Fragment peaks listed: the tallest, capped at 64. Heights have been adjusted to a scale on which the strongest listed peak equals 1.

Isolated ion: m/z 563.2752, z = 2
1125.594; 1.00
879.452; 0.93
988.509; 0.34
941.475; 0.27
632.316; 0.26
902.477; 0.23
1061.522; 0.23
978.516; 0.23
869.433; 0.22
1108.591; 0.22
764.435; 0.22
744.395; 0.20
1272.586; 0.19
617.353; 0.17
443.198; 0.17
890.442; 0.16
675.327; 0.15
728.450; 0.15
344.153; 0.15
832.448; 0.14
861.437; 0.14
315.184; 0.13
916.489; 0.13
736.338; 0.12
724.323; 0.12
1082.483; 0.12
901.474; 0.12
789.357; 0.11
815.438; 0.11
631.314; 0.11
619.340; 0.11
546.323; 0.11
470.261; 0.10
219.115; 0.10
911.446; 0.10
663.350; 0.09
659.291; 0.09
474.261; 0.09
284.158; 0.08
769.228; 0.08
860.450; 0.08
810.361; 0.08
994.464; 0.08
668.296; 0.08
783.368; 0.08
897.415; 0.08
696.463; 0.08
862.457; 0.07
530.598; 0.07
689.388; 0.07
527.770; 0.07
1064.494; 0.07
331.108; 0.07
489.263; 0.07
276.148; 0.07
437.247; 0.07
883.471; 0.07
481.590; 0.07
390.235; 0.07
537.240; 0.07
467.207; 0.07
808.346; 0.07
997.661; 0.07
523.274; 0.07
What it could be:
1. M[+15.9949]VDFAGVKDK (fairly confident)
Mods: oxidation on M1 | Monoisotopic mass: 1124.5536 Da | Bond coverage: 6 of 9 | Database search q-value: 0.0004 | Observed mass: 1124.536 Da | Order not fixed by the main ion series: G6-V7, K8-K10
Labelled peaks:
m/z 219.12: a2
m/z 390.24: y3
m/z 546.32: y5
m/z 617.35: y6
m/z 736.34: b7
m/z 764.44: y7
m/z 861.44: y8-H2O
m/z 879.45: y8
m/z 978.52: y9

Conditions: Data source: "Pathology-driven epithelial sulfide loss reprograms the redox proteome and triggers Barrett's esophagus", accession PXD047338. Sample source (organism): Homo sapiens. Digestion was done with trypsin. Analysis was carried out on timsTOF Pro 2.